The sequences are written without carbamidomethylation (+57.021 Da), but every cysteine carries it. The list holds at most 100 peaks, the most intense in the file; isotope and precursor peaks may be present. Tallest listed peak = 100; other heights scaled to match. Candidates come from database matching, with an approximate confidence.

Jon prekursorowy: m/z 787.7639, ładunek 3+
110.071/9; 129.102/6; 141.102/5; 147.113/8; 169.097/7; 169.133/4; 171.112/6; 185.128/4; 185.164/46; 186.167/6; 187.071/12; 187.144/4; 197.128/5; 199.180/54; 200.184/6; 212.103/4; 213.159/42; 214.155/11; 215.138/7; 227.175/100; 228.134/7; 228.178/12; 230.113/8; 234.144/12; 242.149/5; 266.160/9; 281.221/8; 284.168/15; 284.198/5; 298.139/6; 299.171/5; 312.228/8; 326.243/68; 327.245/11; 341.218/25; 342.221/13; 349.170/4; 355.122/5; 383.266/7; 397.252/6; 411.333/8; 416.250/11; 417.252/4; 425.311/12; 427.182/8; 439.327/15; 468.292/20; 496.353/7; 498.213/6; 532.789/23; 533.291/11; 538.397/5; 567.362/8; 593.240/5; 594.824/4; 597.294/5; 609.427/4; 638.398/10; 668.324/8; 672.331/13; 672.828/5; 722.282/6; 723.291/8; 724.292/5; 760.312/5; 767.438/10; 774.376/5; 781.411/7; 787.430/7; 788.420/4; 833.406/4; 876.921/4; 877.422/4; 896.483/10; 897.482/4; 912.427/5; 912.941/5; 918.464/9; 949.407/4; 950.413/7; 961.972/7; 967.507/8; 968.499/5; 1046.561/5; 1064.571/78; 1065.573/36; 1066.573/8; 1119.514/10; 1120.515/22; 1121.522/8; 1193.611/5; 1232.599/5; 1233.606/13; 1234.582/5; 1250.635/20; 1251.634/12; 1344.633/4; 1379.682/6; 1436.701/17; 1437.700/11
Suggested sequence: LLVIVASTQGEGEPAEEAVALHK
Confidence: near certain, 99%
Calculated monoisotopic mass: 2360.2587 Da | Share of listed intensity explained: 73% | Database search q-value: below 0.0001 | Observed mass: 2360.270 Da | Order not shown by the fragments: T8-Q9, P14-A15
Fragment assignments: b2 (227.175), y10 (1064.571), b3 (326.243), a2 (199.180), internal LV-CO (185.164), internal LV (213.159), y10 13C (1065.573), y10++ (532.789), y12 (1250.635), y4 (468.292), y14 (1436.701), b4 (439.327), y2 (284.168), y12-NH3 (1233.606), internal GE (187.071), internal LVIV (425.311), y12 13C (1251.634), b2 13C (228.178), y14 13C (1437.700), b3 13C (327.245), y10++ 13C (533.291), y6 (638.398), y7 (767.438), y8 (896.483), y2-H2O (266.160), immonium H (110.071), y10 13C2 (1066.573), internal VIV (312.228), a4 (411.333), internal TQ (230.113), y5 (567.362), internal EPAE (427.182), y1 (147.113), internal PA (169.097), internal VIVA (383.266), y19++ (961.972), internal EPA (298.139), y3 (397.252), y1-H2O (129.102), internal VA (171.112), y13 (1379.682), internal LV-CO 13C (186.167), a2 13C (200.184), internal AVA (242.149), y15-NH3++ (774.376), internal PA-CO (141.102), y11 (1193.611), y10-H2O (1046.561), b5 (538.397), internal IVA (284.198), y16++ (833.406), internal AL (185.128), y17++ (876.921), b6 (609.427), internal TQ-H2O (212.103), y8 13C (897.482), y17++ 13C (877.422)

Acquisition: Protease used: trypsin. Mass spectrometer Q Exactive, fragmentation HCD.